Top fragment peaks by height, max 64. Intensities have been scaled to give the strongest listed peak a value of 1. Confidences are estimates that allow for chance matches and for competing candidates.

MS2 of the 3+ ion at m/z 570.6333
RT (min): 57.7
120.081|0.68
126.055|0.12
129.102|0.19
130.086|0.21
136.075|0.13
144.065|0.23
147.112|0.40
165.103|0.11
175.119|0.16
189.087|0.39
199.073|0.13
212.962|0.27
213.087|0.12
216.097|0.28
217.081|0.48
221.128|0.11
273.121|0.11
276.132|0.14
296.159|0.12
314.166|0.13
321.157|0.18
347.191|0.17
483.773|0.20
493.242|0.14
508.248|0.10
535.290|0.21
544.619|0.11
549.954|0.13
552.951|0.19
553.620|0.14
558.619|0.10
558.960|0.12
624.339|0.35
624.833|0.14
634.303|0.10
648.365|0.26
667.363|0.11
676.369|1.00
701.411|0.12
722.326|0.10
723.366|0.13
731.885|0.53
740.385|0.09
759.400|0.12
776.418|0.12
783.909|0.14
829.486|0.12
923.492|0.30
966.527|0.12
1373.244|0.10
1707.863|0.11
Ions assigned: y1-18 129.102 | y1-17 130.086 | b1 144.065 | y1 147.112 | b2-18 213.087 | int SQG 273.121 | y3 347.191 | y8^2+ 483.773 | y11-17^2+ 624.339 | y12-18^2+ 667.363 | y12^2+ 676.369 | y6 701.411 | y13-17^2+ 731.885 | y14^2+ 783.909 | y7 829.486 | y8 966.527
Best match: [Acetyl]-TSQSQGIHQLLQAEK
Confidence: confident
Monoisotopic mass: 1708.8744 Da
Matched intensity: 40%
Species: Bos taurus
Order not shown by the fragments: S2-Q3, S4-I7, L10-Q12, A13-E14

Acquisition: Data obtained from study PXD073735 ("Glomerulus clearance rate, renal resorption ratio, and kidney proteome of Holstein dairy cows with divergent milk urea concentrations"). The sample originates from Bos taurus. Conditions of this sample: strain: German Holstein; material: kidney cortex and medulla; medium: total mixed ration, 15% crude protein. Digested with trypsin. The measurements were made on Q Exactive HF.